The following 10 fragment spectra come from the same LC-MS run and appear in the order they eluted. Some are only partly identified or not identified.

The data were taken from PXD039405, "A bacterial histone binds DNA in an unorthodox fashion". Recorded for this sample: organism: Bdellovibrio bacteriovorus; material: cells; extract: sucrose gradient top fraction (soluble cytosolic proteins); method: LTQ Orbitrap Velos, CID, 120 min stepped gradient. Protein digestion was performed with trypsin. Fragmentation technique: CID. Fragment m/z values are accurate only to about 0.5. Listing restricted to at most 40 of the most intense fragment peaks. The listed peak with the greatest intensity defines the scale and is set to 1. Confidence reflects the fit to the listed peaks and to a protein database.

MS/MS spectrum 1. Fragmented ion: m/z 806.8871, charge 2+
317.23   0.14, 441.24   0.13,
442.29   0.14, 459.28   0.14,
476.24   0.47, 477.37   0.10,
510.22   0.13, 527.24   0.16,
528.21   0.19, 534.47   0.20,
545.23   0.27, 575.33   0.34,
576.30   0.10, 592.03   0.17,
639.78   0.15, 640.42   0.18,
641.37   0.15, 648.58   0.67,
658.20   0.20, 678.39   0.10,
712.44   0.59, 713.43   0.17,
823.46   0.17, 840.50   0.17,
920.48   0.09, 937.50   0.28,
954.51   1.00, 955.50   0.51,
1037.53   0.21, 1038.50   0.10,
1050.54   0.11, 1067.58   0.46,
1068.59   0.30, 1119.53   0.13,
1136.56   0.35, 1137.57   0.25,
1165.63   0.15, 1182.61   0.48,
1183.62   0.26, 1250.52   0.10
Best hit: NSDLDINQHVNNTK at M+1 (prob. 0.90)
Neutral mass: 1611.760 Da (M+1 peak)
Peak assignments: 476.24 (y4), 575.33 (y5), 712.44 (y6), 840.50 (y7), 954.51 (y8), 1067.58 (y9), 534.47 (y9++), 1182.61 (y10), 592.03 (y10++), 648.58 (y11++), 317.23 (b3), 545.23 (b5), 658.20 (b6), 1037.53 (b9), 1136.56 (b10), 1250.52 (b11), 459.28 (y4-NH3), 823.46 (y7-NH3), 937.50 (y8-NH3), 1050.54 (y9-NH3), 1165.63 (y10-NH3), 527.24 (b5-H2O), 528.21 (b5-NH3), 1119.53 (b10-NH3), 477.37 (y4 isotope), 576.30 (y5 isotope), 713.43 (y6 isotope), 955.50 (y8 isotope), 1038.50 (b9 isotope), 1068.59 (y9 isotope), 1137.57 (b10 isotope), 1183.62 (y10 isotope)

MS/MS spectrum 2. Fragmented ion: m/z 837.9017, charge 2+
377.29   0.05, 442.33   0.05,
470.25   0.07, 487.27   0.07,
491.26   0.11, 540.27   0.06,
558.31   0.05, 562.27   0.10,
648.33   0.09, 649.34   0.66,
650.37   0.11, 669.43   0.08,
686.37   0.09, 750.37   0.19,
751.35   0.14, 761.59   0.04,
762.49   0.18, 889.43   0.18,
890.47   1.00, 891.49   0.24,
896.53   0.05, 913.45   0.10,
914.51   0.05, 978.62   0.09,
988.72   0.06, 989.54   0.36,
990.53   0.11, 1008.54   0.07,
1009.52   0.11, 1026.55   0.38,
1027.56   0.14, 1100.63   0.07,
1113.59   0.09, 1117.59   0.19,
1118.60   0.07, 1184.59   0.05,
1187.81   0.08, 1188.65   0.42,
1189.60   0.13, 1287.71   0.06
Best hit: GSNEVAQVGAISANN(deam)DK (prob. 0.55) or GSNEVAQVGAISAN(deam)NDK (prob. 0.40)
Species: Bdellovibrio bacteriovorus
Neutral mass: 1673.789 Da
Peak assignments (top candidate): 377.29 (y3), 491.26 (y4), 562.27 (y5), 649.34 (y6), 762.49 (y7), 890.47 (y9), 989.54 (y10), 1117.59 (y11), 1188.65 (y12), 1287.71 (y13), 487.27 (b5), 558.31 (b6), 686.37 (b7), 913.45 (b10), 1026.55 (b11), 1113.59 (b12), 1184.59 (b13), 1100.63 (y11-NH3), 470.25 (b5-NH3), 540.27 (b6-H2O), 669.43 (b7-NH3), 896.53 (b10-NH3), 1008.54 (b11-H2O), 1009.52 (b11-NH3), 650.37 (y6 isotope), 891.49 (y9 isotope), 914.51 (b10 isotope), 990.53 (y10 isotope), 1027.56 (b11 isotope), 1118.60 (y11 isotope), 1189.60 (y12 isotope)

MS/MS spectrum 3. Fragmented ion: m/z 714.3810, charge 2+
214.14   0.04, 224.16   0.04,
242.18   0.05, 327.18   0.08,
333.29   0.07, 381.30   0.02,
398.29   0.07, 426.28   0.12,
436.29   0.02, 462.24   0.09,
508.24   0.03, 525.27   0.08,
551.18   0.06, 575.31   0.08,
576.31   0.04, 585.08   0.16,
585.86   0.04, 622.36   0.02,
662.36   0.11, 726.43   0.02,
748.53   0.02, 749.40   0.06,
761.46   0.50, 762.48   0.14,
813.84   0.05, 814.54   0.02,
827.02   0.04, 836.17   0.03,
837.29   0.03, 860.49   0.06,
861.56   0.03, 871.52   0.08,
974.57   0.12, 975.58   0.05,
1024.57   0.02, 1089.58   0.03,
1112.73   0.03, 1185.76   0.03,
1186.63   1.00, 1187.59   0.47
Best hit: QIPNN(deam)VVSLESAR (prob. 0.55) or QIPN(deam)NVVSLESAR (prob. 0.45)
Neutral mass: 1426.747 Da
Peak assignments (top candidate): 333.29 (y3), 462.24 (y4), 575.31 (y5), 662.36 (y6), 761.46 (y7), 381.30 (y7++), 860.49 (y8), 1089.58 (y10), 1186.63 (y11), 242.18 (b2), 585.08 (y11-H2O++), 224.16 (b2-H2O), 436.29 (b4-NH3), 551.18 (b5-NH3), 748.53 (b7-H2O), 749.40 (b7-NH3), 214.14 (a2), 576.31 (y5 isotope), 762.48 (y7 isotope), 861.56 (y8 isotope), 1187.59 (y11 isotope)

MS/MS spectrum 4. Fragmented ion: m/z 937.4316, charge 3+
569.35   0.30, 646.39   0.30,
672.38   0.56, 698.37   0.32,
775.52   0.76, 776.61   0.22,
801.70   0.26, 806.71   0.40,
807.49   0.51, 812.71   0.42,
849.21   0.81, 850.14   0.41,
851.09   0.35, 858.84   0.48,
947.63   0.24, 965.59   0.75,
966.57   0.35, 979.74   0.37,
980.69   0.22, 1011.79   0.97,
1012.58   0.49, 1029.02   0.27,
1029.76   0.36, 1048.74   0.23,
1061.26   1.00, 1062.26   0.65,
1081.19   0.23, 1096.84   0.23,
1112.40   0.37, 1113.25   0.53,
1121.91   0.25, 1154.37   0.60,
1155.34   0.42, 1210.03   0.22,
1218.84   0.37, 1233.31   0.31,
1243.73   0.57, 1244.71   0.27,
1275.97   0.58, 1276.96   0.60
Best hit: QMDQWVELN(deam)RHEMM(ox)PAVEASTYK (prob. 0.45) or QMDQWVELNRHEMM(ox)PAVEASTYK at M+1 (prob. 0.20) or QMDQWVELN(deam)RHEM(ox)MPAVEASTYK (prob. 0.15) or another sequence or form (prob. 0.20)
Neutral mass: 2809.273 Da
Peak assignments (top candidate): 569.35 (y5), 698.37 (y6), 965.59 (y9), 1112.40 (y10), 1243.73 (y11), 1218.84 (y20++), 1275.97 (y21++), 1121.91 (b18++), 947.63 (y16++ or y9-H2O), 1210.03 (y20-H2O++ or y20-NH3++), 966.57 (y9 isotope), 1244.71 (y11 isotope)

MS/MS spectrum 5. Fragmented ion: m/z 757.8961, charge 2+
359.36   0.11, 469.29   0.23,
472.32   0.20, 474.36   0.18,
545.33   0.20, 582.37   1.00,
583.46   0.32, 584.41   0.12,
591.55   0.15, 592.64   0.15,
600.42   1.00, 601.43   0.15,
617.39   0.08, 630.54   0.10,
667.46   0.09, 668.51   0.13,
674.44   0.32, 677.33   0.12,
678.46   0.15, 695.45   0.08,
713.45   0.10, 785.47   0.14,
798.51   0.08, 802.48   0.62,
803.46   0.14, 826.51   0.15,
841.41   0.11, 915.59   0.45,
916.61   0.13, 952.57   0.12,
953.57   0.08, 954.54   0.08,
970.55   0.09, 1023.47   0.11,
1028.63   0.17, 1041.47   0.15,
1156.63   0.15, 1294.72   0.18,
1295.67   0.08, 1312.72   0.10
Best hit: ETQQLIQEADRIA (prob. 0.99)
Neutral mass: 1513.778 Da
Termini: one end was not made by the enzyme
Peak assignments: 359.36 (y3), 474.36 (y4), 545.33 (y5), 674.44 (y6), 802.48 (y7), 915.59 (y8), 1028.63 (y9), 600.42 (b5), 713.45 (b6), 841.41 (b7), 970.55 (b8), 1041.47 (b9), 1312.72 (b11), 785.47 (y7-NH3), 469.29 (b4-H2O), 582.37 (b5-H2O), 695.45 (b6-H2O), 952.57 (b8-H2O), 1294.72 (b11-H2O), 1156.63 (b10 or y10), 583.46 (b5-H2O isotope), 601.43 (b5 isotope), 803.46 (y7 isotope), 916.61 (y8 isotope)

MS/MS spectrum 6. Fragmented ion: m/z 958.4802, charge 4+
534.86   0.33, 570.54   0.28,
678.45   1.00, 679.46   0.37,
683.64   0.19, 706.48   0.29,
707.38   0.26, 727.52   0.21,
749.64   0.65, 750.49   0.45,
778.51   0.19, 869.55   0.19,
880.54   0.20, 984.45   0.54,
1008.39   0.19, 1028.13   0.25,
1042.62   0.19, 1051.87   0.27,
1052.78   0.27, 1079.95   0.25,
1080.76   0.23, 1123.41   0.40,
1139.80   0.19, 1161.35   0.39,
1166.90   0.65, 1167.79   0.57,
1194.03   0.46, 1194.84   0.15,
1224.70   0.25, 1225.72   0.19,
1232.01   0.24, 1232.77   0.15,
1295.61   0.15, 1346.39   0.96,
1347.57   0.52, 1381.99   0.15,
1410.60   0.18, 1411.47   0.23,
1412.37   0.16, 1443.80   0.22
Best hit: HNVIEIPAHGAPFDPSVHEALSSEATDQMAPGHIVR at M+1 (prob. 0.80) or HN(deam)VIEIPAHGAPFDPSVHEALSSEATDQMAPGHIVR (prob. 0.10)
Species: Bdellovibrio bacteriovorus
Neutral mass: 3829.892 Da (M+1 peak)
Peak assignments (top candidate): 678.45 (y6), 749.64 (y7), 880.54 (y8), 1224.70 (y11), 1295.61 (y12), 1166.90 (y22++), 778.51 (y22+++), 1346.39 (y25++), 1381.99 (y26++), 1410.60 (y27++), 1042.62 (y30+++), 1079.95 (y31+++), 1194.03 (y34+++), 1232.01 (y35+++), 706.48 (b6), 534.86 (b10++), 1139.80 (b11), 570.54 (b11++), 869.55 (b25+++), 984.45 (b28+++), 1028.13 (b29+++), 1051.87 (b30+++ or b20-NH3++), 679.46 (y6 isotope), 1225.72 (y11 isotope)

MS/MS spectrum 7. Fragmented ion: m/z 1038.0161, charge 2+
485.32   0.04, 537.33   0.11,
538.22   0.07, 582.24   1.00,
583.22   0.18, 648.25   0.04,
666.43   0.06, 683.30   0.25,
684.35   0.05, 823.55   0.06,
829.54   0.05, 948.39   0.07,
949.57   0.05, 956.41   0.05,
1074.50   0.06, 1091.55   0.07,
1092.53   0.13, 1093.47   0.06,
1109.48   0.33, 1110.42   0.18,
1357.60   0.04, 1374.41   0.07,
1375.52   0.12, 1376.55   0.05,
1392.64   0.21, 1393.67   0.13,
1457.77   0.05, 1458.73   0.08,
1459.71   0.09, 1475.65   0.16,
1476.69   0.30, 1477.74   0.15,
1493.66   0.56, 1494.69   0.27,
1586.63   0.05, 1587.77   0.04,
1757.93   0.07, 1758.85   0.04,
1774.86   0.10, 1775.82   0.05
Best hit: QNVFPDHVTAPSVTPPSPGQ (prob. 0.90)
Species: Bdellovibrio bacteriovorus
Neutral mass: 2074.018 Da
Termini: one end was not made by the enzyme
Peak assignments: 485.32 (y5), 582.24 (y6), 1586.63 (y16), 1109.48 (b10), 1392.64 (b13), 1493.66 (b14), 1774.86 (b17), 948.39 (y10-H2O), 1357.60 (y14-NH3), 1091.55 (b10-H2O), 1092.53 (b10-NH3), 1375.52 (b13-NH3), 1475.65 (b14-H2O), 1476.69 (b14-NH3), 1757.93 (b17-NH3), 683.30 (y7 or b6-H2O), 583.22 (y6 isotope), 949.57 (y10-H2O isotope), 1093.47 (b10-NH3 isotope), 1110.42 (b10 isotope), 1376.55 (b13-NH3 isotope), 1393.67 (b13 isotope), 1477.74 (b14-NH3 isotope), 1494.69 (b14 isotope), 1587.77 (y16 isotope), 1758.85 (b17-NH3 isotope), 1775.82 (b17 isotope)

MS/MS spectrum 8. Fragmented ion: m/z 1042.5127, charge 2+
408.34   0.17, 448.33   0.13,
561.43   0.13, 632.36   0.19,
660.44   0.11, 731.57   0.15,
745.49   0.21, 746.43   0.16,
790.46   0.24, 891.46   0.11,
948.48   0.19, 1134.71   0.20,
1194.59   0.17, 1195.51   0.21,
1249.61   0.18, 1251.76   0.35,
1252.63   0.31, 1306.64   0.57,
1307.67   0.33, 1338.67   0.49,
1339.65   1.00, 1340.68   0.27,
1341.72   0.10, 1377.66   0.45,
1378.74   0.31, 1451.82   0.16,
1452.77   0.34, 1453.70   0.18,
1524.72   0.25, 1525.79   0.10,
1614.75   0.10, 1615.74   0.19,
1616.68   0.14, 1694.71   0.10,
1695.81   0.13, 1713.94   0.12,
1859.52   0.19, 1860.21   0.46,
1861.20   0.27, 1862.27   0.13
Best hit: SHPFYISGSDNFATAVIEK at M+1 (prob. 0.85) or another sequence or form (prob. 0.15)
Species: Bdellovibrio bacteriovorus
Neutral mass: 2083.011 Da (M+1 peak)
Peak assignments: 660.44 (y6), 731.57 (y7), 1194.59 (y11), 1251.76 (y12), 1338.67 (y13), 1451.82 (y14), 1614.75 (y15), 632.36 (b5), 745.49 (b6), 1524.72 (b14), 1694.71 (b16), 948.48 (a9), 1252.63 (y12 isotope), 1525.79 (b14 isotope), 1695.81 (b16 isotope)

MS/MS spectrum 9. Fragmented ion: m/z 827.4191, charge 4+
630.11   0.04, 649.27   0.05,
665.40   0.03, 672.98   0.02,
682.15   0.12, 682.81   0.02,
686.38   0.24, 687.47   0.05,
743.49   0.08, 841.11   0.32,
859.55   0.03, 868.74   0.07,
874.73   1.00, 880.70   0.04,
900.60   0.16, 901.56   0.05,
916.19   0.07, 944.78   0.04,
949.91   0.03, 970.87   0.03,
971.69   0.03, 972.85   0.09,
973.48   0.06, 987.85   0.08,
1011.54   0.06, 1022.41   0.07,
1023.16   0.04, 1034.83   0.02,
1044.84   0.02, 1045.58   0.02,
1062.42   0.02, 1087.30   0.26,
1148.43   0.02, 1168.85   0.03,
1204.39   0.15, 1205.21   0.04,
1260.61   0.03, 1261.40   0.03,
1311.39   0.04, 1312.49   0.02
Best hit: SNVYGK(cam)NHDTGVSPVFAGGVEYAITPEIATR (prob. 0.45) or SNVYGKNH(cam)DTGVSPVFAGGVEYAITPEIATR (prob. 0.20) or another sequence or form (prob. 0.35)
Neutral mass: 3305.647 Da
Peak assignments (top candidate): 686.38 (y6), 900.60 (y8), 971.69 (y9), 880.70 (b16++), 916.19 (b17++), 972.85 (b19++), 1087.30 (b21++), 1168.85 (b22++), 1204.39 (b23++), 841.11 (b24+++), 1311.39 (b25++), 874.73 (b25+++), 682.15 (y12++ or b20+++), 687.47 (y6 isotope), 901.56 (y8 isotope)

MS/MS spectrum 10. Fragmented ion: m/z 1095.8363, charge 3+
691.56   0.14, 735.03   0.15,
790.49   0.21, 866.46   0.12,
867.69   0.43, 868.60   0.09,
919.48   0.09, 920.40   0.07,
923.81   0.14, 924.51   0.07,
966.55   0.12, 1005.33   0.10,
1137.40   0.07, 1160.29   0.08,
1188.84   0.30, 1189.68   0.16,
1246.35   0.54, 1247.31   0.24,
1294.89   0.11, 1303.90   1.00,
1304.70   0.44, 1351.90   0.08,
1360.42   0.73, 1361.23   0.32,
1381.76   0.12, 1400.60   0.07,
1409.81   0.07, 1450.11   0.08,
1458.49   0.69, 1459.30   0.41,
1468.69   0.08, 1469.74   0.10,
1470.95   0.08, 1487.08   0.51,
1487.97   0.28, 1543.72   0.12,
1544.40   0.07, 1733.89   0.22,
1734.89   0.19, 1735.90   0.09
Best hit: unassigned
Neutral mass: 3284.487 Da